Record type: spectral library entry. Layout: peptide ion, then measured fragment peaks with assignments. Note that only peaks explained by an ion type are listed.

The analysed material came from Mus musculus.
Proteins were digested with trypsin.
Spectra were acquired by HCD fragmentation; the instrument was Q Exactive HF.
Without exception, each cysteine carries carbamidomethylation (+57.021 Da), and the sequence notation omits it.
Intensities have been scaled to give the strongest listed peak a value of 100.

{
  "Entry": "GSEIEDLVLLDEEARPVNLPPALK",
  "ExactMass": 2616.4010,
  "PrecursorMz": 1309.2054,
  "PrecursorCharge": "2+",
  "ms2": [[127.05,5.6,"b2-18"],[130.09,6.9,"y1-17"],[147.11,6.8,"y1"],[243.13,4.6,"int EI"],[256.09,21.5,"b3-18"],[266.15,7.4,"int PPA"],[274.10,29.6,"b3"],[358.16,6.4,"int IED"],[359.19,4.7,"a4"],[379.23,20.5,"int LPPA"],[387.19,7.0,"b4"],[428.28,7.8,"y4"],[457.23,4.2,"int EDLV"],[525.34,100.0,"y5"],[613.25,8.4,"b6-18"],[631.25,18.9,"b6"],[638.42,5.4,"y6"],[716.34,6.6,"a7"],[726.33,14.8,"b7-18"],[744.34,29.6,"b7"],[825.39,7.8,"b8-18"],[843.40,17.7,"b8"],[937.54,5.2,"y17^2"],[948.58,7.8,"y9"],[956.48,13.9,"b9"],[1175.72,15.1,"y11"],[1424.66,14.2,"b13-18"],[1433.80,20.1,"y13"],[1548.84,44.5,"y14"],[1661.92,41.7,"y15"],[1669.81,7.4,"b15"],[1775.00,56.7,"y16"],[1874.08,15.1,"y17"],[1979.97,5.7,"b18"],[2093.05,21.2,"b19"]]
}
Chance of being right: 99%

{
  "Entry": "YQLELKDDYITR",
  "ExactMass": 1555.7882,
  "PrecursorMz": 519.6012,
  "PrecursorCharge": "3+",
  "ms2": [[136.08,100.0,"Imm-Y"],[158.09,3.3,"y1-17"],[175.12,19.4,"y1"],[259.14,4.7,"y2-17"],[275.10,4.0,"b2-17"],[276.17,5.7,"y2"],[292.13,9.1,"b2"],[389.25,7.3,"y3"],[455.73,7.5,"y7^2"],[512.27,4.0,"y8^2"],[552.31,13.7,"y4"],[567.79,3.7,"y9-18^2"],[667.34,12.4,"y5"],[782.36,28.0,"y6"],[910.46,13.1,"y7"],[1023.55,7.3,"y8"]]
}
Chance of being right: 99%

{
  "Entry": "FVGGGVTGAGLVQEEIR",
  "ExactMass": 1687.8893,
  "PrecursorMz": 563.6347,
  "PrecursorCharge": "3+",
  "ms2": [[120.08,100.0,"Imm-F"],[158.09,4.6,"y1-17"],[159.08,3.7,"int TG"],[173.13,4.6,"int VT-28"],[175.12,60.7,"y1"],[201.12,10.5,"int VT"],[215.14,4.8,"int EI-28"],[219.15,28.5,"a2"],[228.13,6.0,"int VQ"],[243.14,3.8,"int EI"],[247.14,4.3,"b2"],[258.14,3.6,"int GVT"],[271.17,3.5,"y2-17"],[288.20,29.7,"y2"],[417.25,11.4,"y3"],[546.28,24.5,"y4"],[656.33,3.9,"y5-18"],[657.32,13.3,"b8-18"],[674.34,47.1,"y5"],[773.41,36.3,"y6"],[803.39,4.2,"b10"],[943.52,13.6,"y8"]]
}
Chance of being right: 99%